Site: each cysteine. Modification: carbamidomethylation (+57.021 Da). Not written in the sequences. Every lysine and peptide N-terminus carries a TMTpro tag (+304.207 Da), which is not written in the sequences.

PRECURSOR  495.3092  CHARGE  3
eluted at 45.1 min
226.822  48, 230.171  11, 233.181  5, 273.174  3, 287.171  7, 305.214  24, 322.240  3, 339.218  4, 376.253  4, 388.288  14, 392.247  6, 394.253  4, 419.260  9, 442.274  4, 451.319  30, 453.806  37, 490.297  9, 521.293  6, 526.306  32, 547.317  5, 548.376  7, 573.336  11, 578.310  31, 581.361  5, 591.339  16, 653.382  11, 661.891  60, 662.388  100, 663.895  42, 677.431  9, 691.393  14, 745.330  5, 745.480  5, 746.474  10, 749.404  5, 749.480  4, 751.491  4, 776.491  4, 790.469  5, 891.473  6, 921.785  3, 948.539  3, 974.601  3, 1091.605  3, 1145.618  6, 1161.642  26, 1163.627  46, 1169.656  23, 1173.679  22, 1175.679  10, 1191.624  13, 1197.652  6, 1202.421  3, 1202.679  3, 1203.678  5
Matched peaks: y5++ 453.806; b3 578.310; y1 451.319; cleaved tag 305.214; b4 691.393; y3-NH3 677.431; b5 790.469; y3-NH3++ 339.218; y4-NH3 776.491; b1 376.253
What it could be:
1) ASDLVSRK: probable
Modifications: only the fixed ones
Molecular formula: C52[13C]14H116N14[15N]4O19
Calculated monoisotopic mass: 1482.9015 Da
Precursor error: +2.9 ppm
Matched intensity: 20%
Bonds covered: 5 of 7
Observed mass: 1482.906 Da

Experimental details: Protease: trypsin. These spectra were measured on Orbitrap Fusion Lumos.